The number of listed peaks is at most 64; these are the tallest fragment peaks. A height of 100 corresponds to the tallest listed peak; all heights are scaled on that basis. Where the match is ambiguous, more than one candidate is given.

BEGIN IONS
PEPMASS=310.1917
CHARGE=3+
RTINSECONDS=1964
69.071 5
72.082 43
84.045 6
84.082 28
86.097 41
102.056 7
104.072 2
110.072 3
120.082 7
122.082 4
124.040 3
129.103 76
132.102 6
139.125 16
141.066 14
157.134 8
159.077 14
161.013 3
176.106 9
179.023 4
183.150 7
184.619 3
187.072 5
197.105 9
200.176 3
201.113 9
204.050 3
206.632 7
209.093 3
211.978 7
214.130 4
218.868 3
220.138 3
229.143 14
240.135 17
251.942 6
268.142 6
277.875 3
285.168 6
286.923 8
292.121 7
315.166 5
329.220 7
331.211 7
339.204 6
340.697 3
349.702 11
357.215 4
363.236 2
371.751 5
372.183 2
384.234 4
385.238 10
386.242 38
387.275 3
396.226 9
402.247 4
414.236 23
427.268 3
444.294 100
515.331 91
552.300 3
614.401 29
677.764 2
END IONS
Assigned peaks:
| m/z | ion |
|---|---|
| 132.102 | y1 |
| 387.275 | y3 |
| 444.294 | y4 |
| 515.331 | y5 |
| 614.401 | y6 |
| 371.751 | y7^2 |
| 187.072 | b2 |
| 315.166 | b3 |
| 414.236 | b4 |
| 349.702 | b7^2 |
| 427.268 | y4-17 |
| 363.236 | y7-17^2 |
| 396.226 | b4-18 |
| 340.697 | b7-18^2 |
| 159.077 | a2 |
| 386.242 | a4 |
| 214.130 | int GR |
| 285.168 | int AGR |
| 339.204 | int EKV-18 |
| 357.215 | int EKV |
| 384.234 | int VAGR |
| 72.082 | imm. V |
| 84.045 | imm. E-18 |
| 84.082 | imm. K-17 |
| 86.097 | imm. L/I |
| 102.056 | imm. E |
Proposed peptide: GEKVAGRVI
Confidence: near certain
Modifications: none
Theoretical neutral mass: 927.5502 Da
Precursor error: +3.3 ppm
Matched intensity: 62%
Residues whose order the peaks leave open: G1-E2

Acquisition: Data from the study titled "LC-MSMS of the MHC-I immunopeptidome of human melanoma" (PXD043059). The specimen is from Homo sapiens. Experimental condition: extract: MHC class I immunoprecipitated peptides. Sample preparation did not include digestion with a protease. These spectra were measured on orbitrap.